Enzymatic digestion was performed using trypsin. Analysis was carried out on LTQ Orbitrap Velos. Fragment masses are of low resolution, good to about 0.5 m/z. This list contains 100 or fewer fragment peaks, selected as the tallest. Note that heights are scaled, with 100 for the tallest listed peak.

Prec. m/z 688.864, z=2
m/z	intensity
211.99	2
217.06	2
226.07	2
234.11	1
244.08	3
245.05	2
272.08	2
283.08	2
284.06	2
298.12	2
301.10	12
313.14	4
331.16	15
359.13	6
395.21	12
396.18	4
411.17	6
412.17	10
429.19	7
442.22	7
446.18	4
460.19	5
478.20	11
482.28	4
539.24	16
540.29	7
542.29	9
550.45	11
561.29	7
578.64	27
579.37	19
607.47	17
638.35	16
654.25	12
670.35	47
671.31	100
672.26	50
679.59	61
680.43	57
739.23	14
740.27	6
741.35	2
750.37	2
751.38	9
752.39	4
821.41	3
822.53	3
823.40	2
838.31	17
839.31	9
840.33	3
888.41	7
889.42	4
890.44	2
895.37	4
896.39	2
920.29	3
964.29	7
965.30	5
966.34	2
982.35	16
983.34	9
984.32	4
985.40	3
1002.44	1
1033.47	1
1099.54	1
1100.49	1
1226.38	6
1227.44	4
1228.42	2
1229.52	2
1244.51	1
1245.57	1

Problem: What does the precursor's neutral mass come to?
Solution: Using (m/z − 1.00728) × 2, the mass is 1375.713 Da.

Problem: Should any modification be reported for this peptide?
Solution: Yes, this peptide carries a SILAC label on K13.

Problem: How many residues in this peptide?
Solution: It has 13 residues.

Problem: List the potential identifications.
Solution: YGGPNHIVGSPFK(+4) 99%

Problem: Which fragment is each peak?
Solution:
- parent-H2O++, 679.59
- y11++, 578.64
- b8+, 838.31
- y12++, 607.47
- y5+, 539.24
- b10+, 982.35
- y6+, 638.35
- b7+, 739.23
- y3+, 395.21
- y10++, 550.45
- b10+ M+1, 983.34
- y7+, 751.38
- b8+ M+1, 839.31
- y8+, 888.41
- y5+ M+1, 540.29
- b10-H2O+, 964.29
- b7+ M+1, 740.27
- b12+, 1226.38
- b12+ M+1, 1227.44
- y8+ M+1, 889.42
- b9+, 895.37
- y7+ M+1, 752.39
- y4+, 482.28
- y3+ M+1, 396.18
- b8-NH3+, 821.41
- b9+ M+1, 896.39
- y2+, 298.12

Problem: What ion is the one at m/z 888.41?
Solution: mz=888.41; ion=y8+; description=the last 8 residues (HIVGSPFK), charge 1+

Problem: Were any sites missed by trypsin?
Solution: Missed sites: 0.

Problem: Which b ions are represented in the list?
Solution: b7, b8, b9, b10 and b12.